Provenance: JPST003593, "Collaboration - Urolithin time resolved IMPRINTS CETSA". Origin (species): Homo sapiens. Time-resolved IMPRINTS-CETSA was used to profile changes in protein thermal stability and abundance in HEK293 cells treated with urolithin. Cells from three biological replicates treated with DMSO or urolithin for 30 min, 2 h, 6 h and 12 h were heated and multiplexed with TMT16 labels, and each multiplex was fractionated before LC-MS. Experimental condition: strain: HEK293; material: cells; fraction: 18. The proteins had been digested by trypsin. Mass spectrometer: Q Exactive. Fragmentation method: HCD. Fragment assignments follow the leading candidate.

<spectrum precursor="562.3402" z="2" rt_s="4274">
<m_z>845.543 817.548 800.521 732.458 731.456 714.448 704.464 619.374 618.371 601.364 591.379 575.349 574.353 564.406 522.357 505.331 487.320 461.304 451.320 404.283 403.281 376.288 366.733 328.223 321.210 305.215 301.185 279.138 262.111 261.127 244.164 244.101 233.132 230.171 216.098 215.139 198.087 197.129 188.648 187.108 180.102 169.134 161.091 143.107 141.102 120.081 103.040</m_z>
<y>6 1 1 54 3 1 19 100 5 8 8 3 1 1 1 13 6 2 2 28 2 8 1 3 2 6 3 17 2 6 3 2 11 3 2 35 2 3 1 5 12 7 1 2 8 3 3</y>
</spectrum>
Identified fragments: y2 +M[Oxidation]L 279.138 | b1 +[TMTpro]-V 404.283 | b2 +T 505.331 | b3 +N 619.374 | b4 +L 732.458 | b5 +L 845.543 | y2-CH4SO 215.139 | y2-H2O 261.127 | y3-CH4SO 328.223 | b2-H2O 487.320 | b3-H2O 601.364 | b4-H2O 714.448 | a1 376.288 | a3 591.379 | a4 704.464 | a5 817.548 | internal TN-H2O 198.087 | internal TN 216.098 | intact tag 305.215
Sequence: [TMTpro]-VTNLLM[Oxidation]L
Probability: 95%
Monoisotopic mass: 1122.6643 Da | Precursor mass error: +1.4 ppm | Explained intensity: 78% | Bond coverage: 5 of 6 | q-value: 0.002 | Residues the ladder does not order: M6-L7